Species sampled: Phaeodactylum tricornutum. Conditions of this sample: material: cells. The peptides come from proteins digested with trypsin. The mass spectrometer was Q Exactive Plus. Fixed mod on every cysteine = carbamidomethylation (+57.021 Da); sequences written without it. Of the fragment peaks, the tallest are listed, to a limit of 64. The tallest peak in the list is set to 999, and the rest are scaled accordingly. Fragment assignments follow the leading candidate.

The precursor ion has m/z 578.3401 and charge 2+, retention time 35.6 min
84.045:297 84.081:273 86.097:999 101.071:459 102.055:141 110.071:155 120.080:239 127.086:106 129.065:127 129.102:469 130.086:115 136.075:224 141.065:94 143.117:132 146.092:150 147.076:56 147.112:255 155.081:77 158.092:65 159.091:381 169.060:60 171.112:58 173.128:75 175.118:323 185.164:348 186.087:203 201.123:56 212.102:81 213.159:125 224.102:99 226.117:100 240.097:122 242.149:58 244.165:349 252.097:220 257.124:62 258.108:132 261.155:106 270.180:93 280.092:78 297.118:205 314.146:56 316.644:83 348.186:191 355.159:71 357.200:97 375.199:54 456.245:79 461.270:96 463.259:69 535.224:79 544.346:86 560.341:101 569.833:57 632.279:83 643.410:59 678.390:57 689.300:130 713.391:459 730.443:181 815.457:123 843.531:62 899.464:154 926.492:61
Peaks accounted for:
ion	m/z
immonium L/I	86.10
y(1)-H2O	129.10
immonium Q	101.07
a(2)	185.16
immonium Q-NH3	84.05
immonium K-NH3	84.08
y(1)	147.11
b(2)	213.16
y(8)	815.46
y(1)-NH3	130.09
y(5)	544.35
y(9)-H2O++	463.26
y(9)-NH3	926.49
y(6)	643.41
First choice: VLQGDVGQIVK
Posterior probability: 0.99
PTMs: none
Calculated monoisotopic mass: 1154.6659 Da
Matched intensity: 36%
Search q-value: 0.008
From protein: Nucleoporin NSP1-like C-terminal domain-containing protein (PTTT1_LOCUS17489, A0A8J9T186)
Location: 466-476
Observed mass: 1154.666 Da